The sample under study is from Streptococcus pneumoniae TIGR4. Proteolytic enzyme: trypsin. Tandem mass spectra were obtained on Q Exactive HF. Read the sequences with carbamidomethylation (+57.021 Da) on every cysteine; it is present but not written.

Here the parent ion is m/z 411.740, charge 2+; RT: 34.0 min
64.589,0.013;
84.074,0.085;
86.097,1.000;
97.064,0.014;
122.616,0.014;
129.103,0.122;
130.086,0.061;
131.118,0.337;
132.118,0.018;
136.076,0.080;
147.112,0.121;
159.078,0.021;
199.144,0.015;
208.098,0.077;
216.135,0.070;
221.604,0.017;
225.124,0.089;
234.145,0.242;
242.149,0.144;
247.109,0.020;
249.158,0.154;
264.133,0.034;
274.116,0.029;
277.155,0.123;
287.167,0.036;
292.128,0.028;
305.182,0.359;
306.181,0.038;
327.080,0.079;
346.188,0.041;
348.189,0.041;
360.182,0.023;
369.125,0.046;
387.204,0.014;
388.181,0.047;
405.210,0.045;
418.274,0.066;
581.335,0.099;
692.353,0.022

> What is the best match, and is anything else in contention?
LQYIASK - confident

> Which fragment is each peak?
86.097 = imm. L/I, 129.103 = y1-H2O, 130.086 = y1-NH3, 136.076 = imm. Y, 147.112 = y1, 159.078 = internal-AS, 216.135 = y2-H2O, 225.124 = b2-NH3, 234.145 = y2, 242.149 = b2, 249.158 = internal-YI-CO, 264.133 = internal-QY-CO, 277.155 = internal-YI, 287.167 = y3-H2O, 292.128 = internal-QY, 305.182 = y3, 346.188 = y6-H2O++, 348.189 = internal-YIA, 387.204 = b3-H2O, 388.181 = b3-NH3, 405.210 = b3, 418.274 = y4, 581.335 = y5, 692.353 = y6-NH3

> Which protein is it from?
Cd(2+)-exporting ATPase (SP_2101, A0A0H2US09), residues 447 to 453.

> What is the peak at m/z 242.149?
Assignment for m/z 242.149: b2, i.e. the first 2 residues (LQ), charge 1+.

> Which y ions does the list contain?
y1, y2, y3, y4 and y5.